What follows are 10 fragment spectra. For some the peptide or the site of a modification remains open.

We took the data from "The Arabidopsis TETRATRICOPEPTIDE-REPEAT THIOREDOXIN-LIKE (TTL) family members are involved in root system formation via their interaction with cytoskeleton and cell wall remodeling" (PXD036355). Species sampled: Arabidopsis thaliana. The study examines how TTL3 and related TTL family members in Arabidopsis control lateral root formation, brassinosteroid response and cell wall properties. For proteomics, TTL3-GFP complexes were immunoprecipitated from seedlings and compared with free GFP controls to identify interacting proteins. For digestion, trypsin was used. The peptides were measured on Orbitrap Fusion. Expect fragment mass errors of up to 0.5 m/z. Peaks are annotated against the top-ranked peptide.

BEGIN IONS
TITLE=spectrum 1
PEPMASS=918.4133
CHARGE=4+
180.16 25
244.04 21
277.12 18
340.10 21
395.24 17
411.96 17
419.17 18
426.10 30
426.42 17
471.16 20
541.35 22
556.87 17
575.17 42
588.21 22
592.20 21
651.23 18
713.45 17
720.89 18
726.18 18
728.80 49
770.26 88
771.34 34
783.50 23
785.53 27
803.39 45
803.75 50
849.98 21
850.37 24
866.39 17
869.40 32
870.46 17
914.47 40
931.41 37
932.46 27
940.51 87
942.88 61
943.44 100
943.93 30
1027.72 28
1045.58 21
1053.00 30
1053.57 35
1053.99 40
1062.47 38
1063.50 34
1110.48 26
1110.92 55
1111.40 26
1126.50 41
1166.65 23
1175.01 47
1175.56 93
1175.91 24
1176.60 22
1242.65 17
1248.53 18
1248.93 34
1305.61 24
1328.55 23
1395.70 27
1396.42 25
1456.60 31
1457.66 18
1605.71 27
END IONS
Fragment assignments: {"b10": 1175.56, "y7": 770.26, "y9": 940.51, "y19²⁺": 942.88, "y22²⁺": 1110.92, "y15²⁺": 728.80, "y23²⁺": 1175.01, "b5-NH3": 575.17, "y11": 1126.50, "b9": 1062.47, "b8": 931.41, "y24²⁺": 1248.93, "y7 M+1": 771.34, "y8": 869.40, "y15": 1456.60, "y3": 426.10, "y21²⁺": 1053.00, "b8 M+1": 932.46, "y16²⁺": 785.53, "b14-H2O": 1605.71, "y17²⁺": 850.37, "y13": 1328.55, "y4": 541.35, "b10²⁺": 588.21, "b5": 592.20, "b2": 244.04, "y9²⁺": 471.16, "b12²⁺": 726.18, "y15 M+1": 1457.66, "y8 M+1": 870.46, "y6": 713.45}
Assignment: DKYANPEIMIM(+15.99)EN(+0.98)GYGEELGASDSVAVGTADHNR
Probability correct: 95%
Mods: oxidation on M11 and deamidation on N13; Precursor mass error: +1.1 ppm; Intensity explained: 56%

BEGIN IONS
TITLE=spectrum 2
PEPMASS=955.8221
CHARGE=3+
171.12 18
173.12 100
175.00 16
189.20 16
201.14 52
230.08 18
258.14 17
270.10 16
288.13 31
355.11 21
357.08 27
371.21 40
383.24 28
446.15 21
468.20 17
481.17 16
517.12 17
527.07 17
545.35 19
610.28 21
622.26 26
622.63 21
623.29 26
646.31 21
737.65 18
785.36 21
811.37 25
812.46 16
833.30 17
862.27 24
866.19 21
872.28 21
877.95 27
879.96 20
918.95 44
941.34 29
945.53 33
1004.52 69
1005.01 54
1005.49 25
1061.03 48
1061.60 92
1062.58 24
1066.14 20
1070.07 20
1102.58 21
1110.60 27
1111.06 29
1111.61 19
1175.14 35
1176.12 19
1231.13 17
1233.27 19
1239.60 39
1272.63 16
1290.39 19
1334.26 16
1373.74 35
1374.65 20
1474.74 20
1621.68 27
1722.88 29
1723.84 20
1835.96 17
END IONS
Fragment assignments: {"a2": 173.12, "y18²⁺": 1004.52, "b2": 201.14, "y19²⁺": 1061.03, "y16²⁺": 918.95, "b4-H2O": 371.21, "y22²⁺": 1239.60, "y21²⁺": 1175.14, "y12": 1373.74, "b3": 288.13, "y15": 1722.88, "b9-H2O": 941.34, "y20²⁺": 1111.06, "y14": 1621.68, "y6": 622.26, "y14²⁺": 811.37, "y15²⁺": 862.27, "y8": 872.28, "y7": 785.36, "b6": 646.31, "y13": 1474.74, "y12 M+1": 1374.65, "y15 M+1": 1723.84, "y2-H2O": 230.08, "y16": 1835.96, "y4": 468.20, "b5": 517.12, "y11": 1272.63, "b3-H2O": 270.10}
Assignment: SLSTQEVITALTFTTNK(+57.02)TSYGPYGTK
Probability correct: 70%

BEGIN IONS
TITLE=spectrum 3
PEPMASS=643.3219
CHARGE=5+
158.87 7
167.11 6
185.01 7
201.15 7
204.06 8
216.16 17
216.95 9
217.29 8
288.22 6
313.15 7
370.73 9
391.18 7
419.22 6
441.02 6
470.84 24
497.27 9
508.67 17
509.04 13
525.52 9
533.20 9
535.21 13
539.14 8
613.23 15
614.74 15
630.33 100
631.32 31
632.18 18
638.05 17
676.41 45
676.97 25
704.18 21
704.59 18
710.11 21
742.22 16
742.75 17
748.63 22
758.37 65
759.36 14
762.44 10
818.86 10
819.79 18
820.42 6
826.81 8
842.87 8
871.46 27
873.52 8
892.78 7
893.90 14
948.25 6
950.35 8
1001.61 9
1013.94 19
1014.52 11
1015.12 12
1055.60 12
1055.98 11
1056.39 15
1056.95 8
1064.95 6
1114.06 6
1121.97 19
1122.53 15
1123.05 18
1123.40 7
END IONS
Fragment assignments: {"y5": 630.33, "y6": 758.37, "b18³⁺": 676.41, "y5 M+1": 631.32, "y7": 871.46, "b19³⁺": 710.11, "b18²⁺": 1013.94, "b20²⁺": 1121.97, "y5-NH3": 613.23, "b24³⁺": 893.90, "y6 M+1": 759.36, "b9²⁺": 535.21, "b19-H2O²⁺": 1055.60, "b13²⁺": 762.44, "b14²⁺ or b22³⁺": 818.86, "y4": 533.20, "y2": 288.22, "b19²⁺": 1064.95}
Assignment: HNTEKAQEMFGHLLFGADTNVIQPMNIR isolated at M+1
Probability correct: 98%
Mods: none; Intensity explained: 45%; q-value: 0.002

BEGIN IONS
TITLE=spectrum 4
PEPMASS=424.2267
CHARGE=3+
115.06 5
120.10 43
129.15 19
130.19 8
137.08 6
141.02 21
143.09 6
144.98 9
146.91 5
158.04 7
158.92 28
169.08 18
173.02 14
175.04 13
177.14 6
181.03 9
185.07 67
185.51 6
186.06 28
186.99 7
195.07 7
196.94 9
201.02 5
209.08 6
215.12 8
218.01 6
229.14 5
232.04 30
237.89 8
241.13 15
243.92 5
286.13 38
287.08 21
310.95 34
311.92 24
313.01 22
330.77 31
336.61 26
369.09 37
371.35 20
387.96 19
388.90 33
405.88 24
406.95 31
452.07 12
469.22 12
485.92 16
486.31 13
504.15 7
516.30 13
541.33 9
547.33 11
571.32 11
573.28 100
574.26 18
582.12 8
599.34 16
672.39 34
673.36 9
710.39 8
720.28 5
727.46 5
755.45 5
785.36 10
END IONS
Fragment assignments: {"y5": 573.28, "y3²⁺": 185.07, "imm. F": 120.10, "y3": 369.09, "y6": 672.39, "y2": 232.04, "y6²⁺": 336.61, "y5 M+1": 574.26, "b5": 599.34, "y8²⁺": 485.92, "b2": 173.02, "y1": 175.04, "y4": 516.30, "b8²⁺": 452.07, "b4-NH3": 469.22, "y7": 785.36, "a2": 144.98, "y6 M+1": 673.36, "y2-NH3": 215.12, "y1-NH3": 158.04, "b7": 755.45}
Assignment: DGQK(+57.02)IVGFHGR
Probability correct: 75%

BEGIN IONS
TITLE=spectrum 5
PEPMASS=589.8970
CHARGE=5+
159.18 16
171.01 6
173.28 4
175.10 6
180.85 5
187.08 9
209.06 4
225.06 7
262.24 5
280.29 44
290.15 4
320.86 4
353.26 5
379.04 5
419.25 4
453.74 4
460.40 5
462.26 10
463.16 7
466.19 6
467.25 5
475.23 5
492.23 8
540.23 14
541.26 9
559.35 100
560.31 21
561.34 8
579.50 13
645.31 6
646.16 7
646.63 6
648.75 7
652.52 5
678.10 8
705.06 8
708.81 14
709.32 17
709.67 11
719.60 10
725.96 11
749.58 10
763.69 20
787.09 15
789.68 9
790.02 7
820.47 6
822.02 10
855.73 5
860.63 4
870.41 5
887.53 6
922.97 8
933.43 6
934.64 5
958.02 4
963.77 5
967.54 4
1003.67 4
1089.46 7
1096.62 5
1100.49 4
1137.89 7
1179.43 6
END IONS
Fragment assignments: {"y5": 559.35, "y5²⁺": 280.29, "y5 M+1": 560.31, "b20³⁺": 763.69, "imm. W": 159.18, "y4": 462.26, "y20³⁺": 789.68, "b5": 492.23, "y10": 1089.46, "y8": 887.53, "y1": 175.10, "y14²⁺": 820.47, "b2": 171.01, "y2": 262.24, "y8-NH3": 870.41, "b6²⁺": 290.15}
Assignment: IGIAHSPAWFEPH(+57.02)DLKDSNDVPTVSR
Probability correct: 30%
Alternative assignments: IGIAHSPAWFEPHDLK(+57.02)DSNDVPTVSR, probability 30%; IGIAHSPAWFEPHD(+57.02)LKDSNDVPTVSR, probability 10%

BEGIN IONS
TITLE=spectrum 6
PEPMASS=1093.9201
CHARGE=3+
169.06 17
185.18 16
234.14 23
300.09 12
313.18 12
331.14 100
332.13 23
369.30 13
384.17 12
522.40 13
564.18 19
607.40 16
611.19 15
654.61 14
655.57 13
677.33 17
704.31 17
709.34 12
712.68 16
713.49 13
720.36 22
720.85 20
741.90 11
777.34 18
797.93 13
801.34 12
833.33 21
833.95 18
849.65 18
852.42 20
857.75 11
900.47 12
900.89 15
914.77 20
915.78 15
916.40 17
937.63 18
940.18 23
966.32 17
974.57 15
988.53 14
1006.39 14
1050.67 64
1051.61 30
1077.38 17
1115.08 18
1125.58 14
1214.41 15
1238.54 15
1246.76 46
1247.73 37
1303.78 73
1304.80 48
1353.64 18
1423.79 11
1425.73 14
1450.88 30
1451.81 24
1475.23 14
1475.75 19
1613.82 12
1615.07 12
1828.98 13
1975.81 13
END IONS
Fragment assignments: {"y3": 331.14, "y13": 1303.78, "y10": 1050.67, "y13 M+1": 1304.80, "y12": 1246.76, "y12 M+1": 1247.73, "y14": 1450.88, "y10 M+1": 1051.61, "y14 M+1": 1451.81, "y2": 234.14, "b17²⁺": 833.33, "b18²⁺": 914.77, "y8": 852.42, "b13": 1353.64, "b22²⁺": 1115.08, "b13²⁺": 677.33, "a2": 185.18, "b24²⁺": 1214.41, "b12": 1238.54, "b19²⁺": 988.53, "b11": 1125.58, "b29²⁺": 1475.23, "b18": 1828.98, "b16²⁺": 797.93, "y15": 1613.82, "y3-H2O": 313.18}
Assignment: LVGFHGKEDAAIDALGAYFGPVPTPTPLIPSK isolated at M+1
Probability correct: 90%
Mods: none; Intensity explained: 55%; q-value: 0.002

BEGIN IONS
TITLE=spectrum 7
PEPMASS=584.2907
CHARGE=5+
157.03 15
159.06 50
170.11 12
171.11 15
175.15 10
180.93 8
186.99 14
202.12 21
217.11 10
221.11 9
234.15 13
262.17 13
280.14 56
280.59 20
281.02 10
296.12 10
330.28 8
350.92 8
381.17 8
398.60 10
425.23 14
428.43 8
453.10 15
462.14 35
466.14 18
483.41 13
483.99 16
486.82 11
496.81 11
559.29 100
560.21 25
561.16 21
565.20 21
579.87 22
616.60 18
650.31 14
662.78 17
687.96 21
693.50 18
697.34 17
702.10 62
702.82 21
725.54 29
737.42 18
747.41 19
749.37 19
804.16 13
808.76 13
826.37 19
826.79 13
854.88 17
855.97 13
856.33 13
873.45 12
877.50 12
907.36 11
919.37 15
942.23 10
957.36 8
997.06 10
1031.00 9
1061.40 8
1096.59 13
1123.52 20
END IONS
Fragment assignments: {"y5": 559.29, "y5²⁺": 280.14, "imm. W": 159.06, "y4": 462.14, "y5 M+1": 560.21, "b8": 747.41, "y15²⁺": 854.88, "b2": 171.11, "y16²⁺": 919.37, "y1-H2O": 157.03, "y2": 262.17, "y1": 175.15, "y10": 1061.40}
Assignment: IGIAHSPAWFEPHDLK(+57.02)DSNDAPTVSR
Probability correct: 25%
Alternative assignments: IGIAHSPAWFEPH(+57.02)DLKDSNDAPTVSR, probability 25%; IGIAHSPAWFEPHD(+57.02)LKDSNDAPTVSR, probability 10%; IGIAHSPAWFE(+57.02)PHDLKDSNDAPTVSR, probability 5%

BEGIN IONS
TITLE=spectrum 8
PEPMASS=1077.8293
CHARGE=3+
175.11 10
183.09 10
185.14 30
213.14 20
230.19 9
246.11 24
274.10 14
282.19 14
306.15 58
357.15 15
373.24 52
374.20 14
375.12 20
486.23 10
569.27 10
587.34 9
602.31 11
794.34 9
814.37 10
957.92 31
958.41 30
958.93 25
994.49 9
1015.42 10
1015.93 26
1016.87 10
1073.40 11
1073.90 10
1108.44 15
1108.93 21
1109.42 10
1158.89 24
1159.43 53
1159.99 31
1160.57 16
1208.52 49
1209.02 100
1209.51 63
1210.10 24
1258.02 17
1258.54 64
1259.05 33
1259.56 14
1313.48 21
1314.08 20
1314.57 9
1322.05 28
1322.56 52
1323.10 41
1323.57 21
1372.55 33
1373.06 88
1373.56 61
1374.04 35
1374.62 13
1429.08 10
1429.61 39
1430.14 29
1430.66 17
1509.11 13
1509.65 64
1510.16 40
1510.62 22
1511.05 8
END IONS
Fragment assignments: {"y23²⁺": 1373.06, "y25²⁺": 1509.65, "y21²⁺": 1258.54, "y2": 306.15, "y19²⁺": 1159.43, "y22²⁺": 1322.56, "b3": 373.24, "y20²⁺": 1208.52, "y24²⁺": 1429.61, "y15²⁺": 957.92, "a2": 185.14, "y18²⁺": 1108.93, "b2": 213.14, "b3 M+1": 374.20, "y17²⁺": 1073.40, "b7": 814.37, "y16²⁺": 1015.42, "y1": 175.11, "b4": 486.23, "b5-H2O": 569.27, "y8": 994.49, "y6": 794.34, "b5": 587.34}
Assignment: IVC(+57.02)LTQVVTADDLRDDEEYAEIMEDMR isolated at M+2
Probability correct: 99%
Mods: carbamidomethylation on C3; Intensity explained: 42%; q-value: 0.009

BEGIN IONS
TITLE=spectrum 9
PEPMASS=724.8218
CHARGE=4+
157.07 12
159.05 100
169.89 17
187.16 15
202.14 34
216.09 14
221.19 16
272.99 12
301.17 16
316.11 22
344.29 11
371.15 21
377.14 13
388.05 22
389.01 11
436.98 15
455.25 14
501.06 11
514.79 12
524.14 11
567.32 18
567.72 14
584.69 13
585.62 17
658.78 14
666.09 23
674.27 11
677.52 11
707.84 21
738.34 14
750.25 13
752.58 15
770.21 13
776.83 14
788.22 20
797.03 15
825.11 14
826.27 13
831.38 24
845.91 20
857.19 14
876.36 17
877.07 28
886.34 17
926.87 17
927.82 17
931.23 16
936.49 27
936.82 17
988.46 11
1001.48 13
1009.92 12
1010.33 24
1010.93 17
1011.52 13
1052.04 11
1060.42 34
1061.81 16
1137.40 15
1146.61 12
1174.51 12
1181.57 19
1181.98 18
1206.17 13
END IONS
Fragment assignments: no assignments
Assignment: not identified

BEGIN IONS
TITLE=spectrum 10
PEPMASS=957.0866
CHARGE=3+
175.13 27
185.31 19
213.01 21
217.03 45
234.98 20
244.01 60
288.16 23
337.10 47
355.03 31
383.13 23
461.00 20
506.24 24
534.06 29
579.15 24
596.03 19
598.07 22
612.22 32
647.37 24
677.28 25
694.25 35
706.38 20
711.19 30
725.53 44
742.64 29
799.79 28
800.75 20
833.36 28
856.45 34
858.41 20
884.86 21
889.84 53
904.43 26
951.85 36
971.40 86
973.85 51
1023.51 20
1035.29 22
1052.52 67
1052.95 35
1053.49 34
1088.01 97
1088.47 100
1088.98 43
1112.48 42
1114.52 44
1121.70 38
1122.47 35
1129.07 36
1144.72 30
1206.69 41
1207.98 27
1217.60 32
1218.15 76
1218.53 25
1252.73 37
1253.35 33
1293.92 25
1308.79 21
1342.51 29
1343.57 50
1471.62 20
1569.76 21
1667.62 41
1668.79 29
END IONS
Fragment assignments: {"y19²⁺": 1088.47, "y17²⁺": 971.40, "y21²⁺": 1218.15, "b2-H2O": 217.03, "y5": 725.53, "y9": 1112.48, "y18²⁺": 1052.95, "b6": 694.25, "y22²⁺": 1253.35, "y4": 612.22, "y13³⁺": 534.06, "y11": 1342.51, "y1": 175.13, "b7²⁺": 383.13, "b19²⁺": 1023.51, "y12": 1471.62, "b2": 234.98}
Assignment: FSEAC(+57.02)VAYGDGLKQ(+0.98)DDSNSVLYC(+57.02)NR
Probability correct: 50%
Alternative assignments: FSEAC(+57.02)VAYGDGLKQDDSNSVLYC(+57.02)NR isolated at M+1, probability 20%; FSEAC(+57.02)VAYGDGLKQDDSN(+0.98)SVLYC(+57.02)NR, probability 5%